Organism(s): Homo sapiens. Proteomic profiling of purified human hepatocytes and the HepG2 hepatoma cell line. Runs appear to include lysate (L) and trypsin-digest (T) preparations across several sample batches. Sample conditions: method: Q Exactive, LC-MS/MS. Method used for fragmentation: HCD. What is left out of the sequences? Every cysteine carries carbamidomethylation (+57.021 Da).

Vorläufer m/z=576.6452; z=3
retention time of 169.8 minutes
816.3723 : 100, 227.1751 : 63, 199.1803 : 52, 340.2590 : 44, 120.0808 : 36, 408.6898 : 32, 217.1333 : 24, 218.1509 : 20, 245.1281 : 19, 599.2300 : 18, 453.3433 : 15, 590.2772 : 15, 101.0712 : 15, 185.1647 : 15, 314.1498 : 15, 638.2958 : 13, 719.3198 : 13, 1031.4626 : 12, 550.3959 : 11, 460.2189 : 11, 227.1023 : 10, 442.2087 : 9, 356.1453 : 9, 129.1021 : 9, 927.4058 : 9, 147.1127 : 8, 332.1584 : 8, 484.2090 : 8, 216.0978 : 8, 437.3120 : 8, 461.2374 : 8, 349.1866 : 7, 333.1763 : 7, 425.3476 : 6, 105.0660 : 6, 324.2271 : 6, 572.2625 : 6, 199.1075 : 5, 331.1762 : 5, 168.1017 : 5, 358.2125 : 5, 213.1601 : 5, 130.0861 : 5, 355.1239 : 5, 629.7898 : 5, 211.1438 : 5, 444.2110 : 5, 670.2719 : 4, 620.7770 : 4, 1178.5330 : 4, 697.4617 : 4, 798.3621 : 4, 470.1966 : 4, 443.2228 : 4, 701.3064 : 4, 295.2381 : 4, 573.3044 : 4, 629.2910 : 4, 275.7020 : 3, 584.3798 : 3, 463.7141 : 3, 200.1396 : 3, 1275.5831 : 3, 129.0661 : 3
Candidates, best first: {"ILLLPFSQPEEQDAK": 0.99}
PTMs: none | Elemental formula: C79H126N18O25 | Explained intensity: 89% | Neutral mass: 1726.914 Da | Order not fixed by the main ion series: S7-Q8
Matched peaks:
- y1, 147.1127
- y2, 218.1509
- y3, 333.1763
- y4, 461.2374
- y5, 590.2772
- y6, 719.3198
- y7, 816.3723
- y7^2, 408.6898
- y9, 1031.4626
- y10, 1178.5330
- y11, 1275.5831
- y11^2, 638.2958
- b2, 227.1751
- b3, 340.2590
- b4, 453.3433
- b5, 550.3959
- b6, 697.4617
- y1-H2O, 129.1021
- y1-NH3, 130.0861
- y2-H2O, 200.1396
- y4-H2O, 443.2228
- y4-NH3, 444.2110
- y5-H2O, 572.2625
- y6-H2O, 701.3064
- y7-H2O, 798.3621
- y8-NH3, 927.4058
- y8-H2O^2, 463.7141
- y11-H2O^2, 629.2910
- a2, 199.1803
- a4, 425.3476
- int PE-CO, 199.1075
- int LP, 211.1438
- int SQ, 216.0978
- int PF-CO, 217.1333
- int PE, 227.1023
- int PF, 245.1281
- int PFS-H2O, 314.1498
- int LLP, 324.2271
- int PFS, 332.1584
- int PEE, 356.1453
- int LPF, 358.2125
- int LLLP, 437.3120
- int PFSQ, 460.2189
- int PEEQD, 599.2300
- int PEEQDA, 670.2719
- immonium Q, 101.0712
- immonium F, 120.0808
- y11-H2O^2 13C, 629.7898